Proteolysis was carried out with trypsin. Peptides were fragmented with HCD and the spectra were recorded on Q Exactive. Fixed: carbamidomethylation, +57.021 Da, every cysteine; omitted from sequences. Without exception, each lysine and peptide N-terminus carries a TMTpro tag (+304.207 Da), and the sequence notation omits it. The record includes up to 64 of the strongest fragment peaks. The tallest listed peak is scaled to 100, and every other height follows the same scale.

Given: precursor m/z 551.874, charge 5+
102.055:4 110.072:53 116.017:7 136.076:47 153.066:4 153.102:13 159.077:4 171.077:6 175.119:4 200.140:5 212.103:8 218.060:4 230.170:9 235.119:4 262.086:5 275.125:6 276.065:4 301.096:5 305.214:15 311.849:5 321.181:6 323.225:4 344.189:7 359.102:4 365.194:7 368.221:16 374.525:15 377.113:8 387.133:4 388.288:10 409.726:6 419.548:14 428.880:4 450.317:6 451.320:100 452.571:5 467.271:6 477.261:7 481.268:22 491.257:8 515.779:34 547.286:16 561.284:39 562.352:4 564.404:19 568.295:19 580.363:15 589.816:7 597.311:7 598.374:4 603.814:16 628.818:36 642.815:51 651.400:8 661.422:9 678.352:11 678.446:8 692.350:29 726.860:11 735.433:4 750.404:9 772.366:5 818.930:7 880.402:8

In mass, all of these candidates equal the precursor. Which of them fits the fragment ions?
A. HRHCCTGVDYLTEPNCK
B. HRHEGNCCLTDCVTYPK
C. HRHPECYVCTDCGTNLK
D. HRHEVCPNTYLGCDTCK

C: HRHPECYVCTDCGTNLK.

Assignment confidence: 99%
What each peak is: immonium E (102.055), immonium H (110.072), immonium Y (136.076), int. GT (159.077), int. CG (218.060), int. HP (235.119), int. CT (262.086), int. DC (276.065), cleaved tag (305.214), b5(3+) (321.181), int. CTD-18 (359.102), b3(2+) (368.221), b6(3+) (374.525), int. CTD (377.113), int. PEC (387.133), b7(3+) (428.880), y1 (451.320), b5(2+) (481.268), y7-18(2+) (547.286), b6(2+) (561.284), y2 (564.404), b2-18 (580.363), b2 (598.374), b7(2+) (642.815), y3-17 (661.422), y3 (678.446), b8(2+) (692.350), b3 (735.433), b9(2+) (772.366), b11(2+) (880.402)